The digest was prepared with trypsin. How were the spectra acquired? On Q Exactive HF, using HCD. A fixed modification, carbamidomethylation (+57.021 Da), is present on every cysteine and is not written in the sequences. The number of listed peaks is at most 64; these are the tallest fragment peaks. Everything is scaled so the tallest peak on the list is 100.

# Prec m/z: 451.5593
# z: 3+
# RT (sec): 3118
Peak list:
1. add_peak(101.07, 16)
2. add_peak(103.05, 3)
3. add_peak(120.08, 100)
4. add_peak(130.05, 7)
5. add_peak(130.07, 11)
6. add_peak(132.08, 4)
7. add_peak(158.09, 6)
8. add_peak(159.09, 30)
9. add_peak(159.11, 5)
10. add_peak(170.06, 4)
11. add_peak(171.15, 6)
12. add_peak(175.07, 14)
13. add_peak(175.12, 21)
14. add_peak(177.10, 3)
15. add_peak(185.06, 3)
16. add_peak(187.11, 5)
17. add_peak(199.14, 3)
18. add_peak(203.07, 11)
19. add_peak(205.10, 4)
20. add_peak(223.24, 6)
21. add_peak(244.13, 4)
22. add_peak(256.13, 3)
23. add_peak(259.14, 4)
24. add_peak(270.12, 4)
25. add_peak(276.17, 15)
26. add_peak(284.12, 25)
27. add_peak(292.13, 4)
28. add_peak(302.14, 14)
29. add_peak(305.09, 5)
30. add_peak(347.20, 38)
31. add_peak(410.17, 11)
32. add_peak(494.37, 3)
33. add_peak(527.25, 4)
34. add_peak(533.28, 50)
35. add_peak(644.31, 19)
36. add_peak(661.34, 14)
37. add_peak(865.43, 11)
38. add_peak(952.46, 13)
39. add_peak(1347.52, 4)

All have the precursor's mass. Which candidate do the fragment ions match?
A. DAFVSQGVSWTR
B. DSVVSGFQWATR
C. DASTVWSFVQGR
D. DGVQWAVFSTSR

Answer: B
The matched b and y ions number 2 for A, 9 for B, 1 for C and 1 for D.

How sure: almost certain
Annotation: 175.12 (y1) | 276.17 (y2) | 347.20 (y3) | 533.28 (y4) | 661.34 (y5) | 865.43 (y7) | 952.46 (y8) | 203.07 (b2) | 302.14 (b3) | 158.09 (y1-NH3) | 259.14 (y2-NH3) | 644.31 (y5-NH3) | 185.06 (b2-H2O) | 284.12 (b3-H2O) | 527.25 (b6-H2O) | 175.07 (a2) | 159.11 (int SV-CO) | 171.15 (int VV-CO) | 177.10 (int GF-CO) | 187.11 (int SV) | 199.14 (int VV) | 205.10 (int GF) | 244.13 (int VSG) | 292.13 (int SGF) | 101.07 (immonium Q) | 120.08 (immonium F) | 159.09 (immonium W)